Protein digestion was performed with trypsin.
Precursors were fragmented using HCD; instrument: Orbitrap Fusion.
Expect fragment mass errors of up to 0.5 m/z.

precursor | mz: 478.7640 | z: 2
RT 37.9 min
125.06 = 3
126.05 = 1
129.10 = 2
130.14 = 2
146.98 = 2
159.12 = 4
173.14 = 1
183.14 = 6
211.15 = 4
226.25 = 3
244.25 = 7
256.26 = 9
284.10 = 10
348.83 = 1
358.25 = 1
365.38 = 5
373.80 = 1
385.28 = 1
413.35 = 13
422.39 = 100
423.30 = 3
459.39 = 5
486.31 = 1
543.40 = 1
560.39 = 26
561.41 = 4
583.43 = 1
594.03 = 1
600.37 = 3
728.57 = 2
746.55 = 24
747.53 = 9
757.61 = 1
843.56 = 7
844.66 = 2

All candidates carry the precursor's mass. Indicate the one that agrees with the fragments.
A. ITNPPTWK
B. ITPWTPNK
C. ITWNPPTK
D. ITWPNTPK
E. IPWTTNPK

The answer is E, IPWTTNPK. b and y ion matches: 3 for A, 5 for B, 3 for C, 5 for D and 10 for E.

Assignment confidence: confident, 99%
Peak labels: 130.14 -> y1-NH3, 159.12 -> imm(W), 183.14 -> a2, 211.15 -> b2, 226.25 -> y2-H2O, 244.25 -> y2, 358.25 -> y3, 413.35 -> y7-H2O++, 422.39 -> y7++, 459.39 -> y4, 560.39 -> y5, 561.41 -> y5 13C, 728.57 -> y6-H2O, 746.55 -> y6, 747.53 -> y6 13C, 843.56 -> y7, 844.66 -> y7 13C